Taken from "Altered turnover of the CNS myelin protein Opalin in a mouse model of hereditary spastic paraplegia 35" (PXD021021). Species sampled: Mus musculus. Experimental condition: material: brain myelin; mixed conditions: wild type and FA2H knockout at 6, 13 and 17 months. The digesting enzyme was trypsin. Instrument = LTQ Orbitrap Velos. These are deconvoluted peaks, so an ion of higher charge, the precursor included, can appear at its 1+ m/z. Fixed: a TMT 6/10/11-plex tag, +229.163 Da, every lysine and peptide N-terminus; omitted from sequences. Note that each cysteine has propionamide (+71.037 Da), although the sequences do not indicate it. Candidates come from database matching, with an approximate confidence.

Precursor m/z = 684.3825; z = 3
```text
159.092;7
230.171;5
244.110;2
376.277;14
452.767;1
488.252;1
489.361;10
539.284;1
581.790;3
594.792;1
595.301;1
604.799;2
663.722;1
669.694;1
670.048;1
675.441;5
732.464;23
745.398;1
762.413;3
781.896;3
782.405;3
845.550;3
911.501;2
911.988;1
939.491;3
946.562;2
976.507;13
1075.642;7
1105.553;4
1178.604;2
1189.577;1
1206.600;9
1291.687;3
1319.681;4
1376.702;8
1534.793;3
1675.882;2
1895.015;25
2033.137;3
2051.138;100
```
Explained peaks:
376.277: y(1)+
489.361: y(2)+
675.441: y(3)+
732.464: y(4)+
845.550: y(5)+
1075.642: y(7)+
762.413: b(4)+
976.507: b(6)+
1105.553: b(7)+
1206.600: b(8)+
1319.681: b(9)+
1376.702: b(10)+
781.896: b(11)++
1675.882: b(12)+
1189.577: b(8)-NH3+
1178.604: a(8)+
1291.687: a(9)+
2051.138: p+
244.110: internal-GW
159.092: immonium W
230.171: tag ion
Best hit: FNRDVDETIGWIK
Chance of being right: 99%
Competing matches: none close
Modified residues: only the fixed ones | Molecular formula: C88[13C]8H149N21[15N]2O26 | Precursor error: +0.2 ppm | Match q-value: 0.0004